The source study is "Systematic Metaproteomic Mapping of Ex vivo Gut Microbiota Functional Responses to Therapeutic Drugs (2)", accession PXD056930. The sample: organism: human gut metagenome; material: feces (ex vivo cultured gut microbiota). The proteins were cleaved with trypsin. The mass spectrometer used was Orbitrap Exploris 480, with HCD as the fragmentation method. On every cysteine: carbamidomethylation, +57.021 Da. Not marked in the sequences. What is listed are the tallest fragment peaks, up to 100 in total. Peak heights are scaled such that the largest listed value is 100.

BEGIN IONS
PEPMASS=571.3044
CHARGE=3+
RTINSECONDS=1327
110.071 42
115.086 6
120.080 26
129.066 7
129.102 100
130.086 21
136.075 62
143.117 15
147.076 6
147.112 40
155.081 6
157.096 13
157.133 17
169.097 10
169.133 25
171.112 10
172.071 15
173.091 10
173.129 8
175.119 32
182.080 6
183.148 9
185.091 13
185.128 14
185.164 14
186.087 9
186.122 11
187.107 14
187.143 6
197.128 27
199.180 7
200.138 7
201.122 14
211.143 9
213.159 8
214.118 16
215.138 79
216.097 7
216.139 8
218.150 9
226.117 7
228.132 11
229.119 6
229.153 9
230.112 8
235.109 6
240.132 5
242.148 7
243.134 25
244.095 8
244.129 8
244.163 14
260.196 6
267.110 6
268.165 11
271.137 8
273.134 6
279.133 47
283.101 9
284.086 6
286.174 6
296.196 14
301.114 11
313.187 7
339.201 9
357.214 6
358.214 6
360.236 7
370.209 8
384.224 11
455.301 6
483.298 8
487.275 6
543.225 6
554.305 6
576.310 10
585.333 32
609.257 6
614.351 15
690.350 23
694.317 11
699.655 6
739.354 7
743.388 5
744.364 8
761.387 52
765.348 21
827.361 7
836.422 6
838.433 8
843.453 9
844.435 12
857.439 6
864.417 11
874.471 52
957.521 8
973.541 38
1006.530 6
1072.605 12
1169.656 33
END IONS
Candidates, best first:
  LEGNEPVVIANSEGKR: confident, 99%
Chemical formula: C72H122N22O26; Precursor mass error: +0.8 ppm; Explained intensity: 32%; Cleavages seen: 10 of 15; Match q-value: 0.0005; Peptide ends: one end was not made by the enzyme; Order taken from the database: L1-E2, G3-E5, S12-E13, G14-K15
Ions assigned:
mz,ion
175.119,y1
215.138,a2
216.139,a2 isotope
243.134,b2
283.101,int(EGN-H2O)
296.196,int(PVV)
301.114,int(EGN)
360.236,y3
487.275,y9++
576.310,y5
585.333,y11++
690.350,y6
739.354,b7
743.388,y7-H2O
744.364,y7-NH3
761.387,y7
838.433,b8
857.439,y8-NH3
874.471,y8
973.541,y9
1072.605,y10
1169.656,y11